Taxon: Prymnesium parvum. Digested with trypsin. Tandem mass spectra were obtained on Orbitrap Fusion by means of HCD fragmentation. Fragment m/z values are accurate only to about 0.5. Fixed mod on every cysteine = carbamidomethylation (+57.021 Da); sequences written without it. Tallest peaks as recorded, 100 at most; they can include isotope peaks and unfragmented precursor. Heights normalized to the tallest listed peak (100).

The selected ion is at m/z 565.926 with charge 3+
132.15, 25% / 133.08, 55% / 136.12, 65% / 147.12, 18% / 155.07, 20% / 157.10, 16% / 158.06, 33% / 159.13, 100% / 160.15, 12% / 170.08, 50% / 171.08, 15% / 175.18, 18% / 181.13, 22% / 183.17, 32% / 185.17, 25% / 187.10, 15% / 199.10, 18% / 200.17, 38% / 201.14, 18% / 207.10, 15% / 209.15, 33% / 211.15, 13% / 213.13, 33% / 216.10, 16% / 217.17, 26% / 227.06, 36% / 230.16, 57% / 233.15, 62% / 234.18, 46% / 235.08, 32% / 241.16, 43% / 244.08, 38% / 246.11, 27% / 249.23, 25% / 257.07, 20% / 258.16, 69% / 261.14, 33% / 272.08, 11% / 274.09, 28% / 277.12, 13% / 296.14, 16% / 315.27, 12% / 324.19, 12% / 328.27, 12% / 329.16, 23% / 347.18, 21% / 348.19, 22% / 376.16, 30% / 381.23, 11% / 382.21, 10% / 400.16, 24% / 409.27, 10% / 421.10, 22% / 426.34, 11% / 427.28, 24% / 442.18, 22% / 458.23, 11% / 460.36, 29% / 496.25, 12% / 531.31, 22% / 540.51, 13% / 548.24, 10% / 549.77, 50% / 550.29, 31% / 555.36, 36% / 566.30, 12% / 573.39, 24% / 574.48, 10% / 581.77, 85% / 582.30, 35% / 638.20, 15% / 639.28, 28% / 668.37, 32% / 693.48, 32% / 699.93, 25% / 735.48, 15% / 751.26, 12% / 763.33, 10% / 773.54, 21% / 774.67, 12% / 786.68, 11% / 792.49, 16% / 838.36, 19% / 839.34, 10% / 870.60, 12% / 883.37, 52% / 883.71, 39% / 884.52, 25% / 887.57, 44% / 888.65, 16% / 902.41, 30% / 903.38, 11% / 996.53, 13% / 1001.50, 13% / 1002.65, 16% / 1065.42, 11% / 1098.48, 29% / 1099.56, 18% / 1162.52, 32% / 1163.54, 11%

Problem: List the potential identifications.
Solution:
#1 WAYLPYSM[Oxidation]HMAGPR (confidence 98%)

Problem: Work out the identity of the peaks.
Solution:
- y1, 175.18
- y2, 272.08
- y3, 329.16
- y4, 400.16
- y5, 531.31
- y6, 668.37
- y8, 902.41
- y9, 1065.42
- y10, 1162.52
- y10++, 581.77
- y11++, 638.20
- b2, 258.16
- b3, 421.10
- y1-H2O, 157.10
- a2, 230.16
- Y immonium, 136.12
- W immonium, 159.13
- y8 isotope, 903.38
- y10 isotope, 1163.54

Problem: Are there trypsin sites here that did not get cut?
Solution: There are none.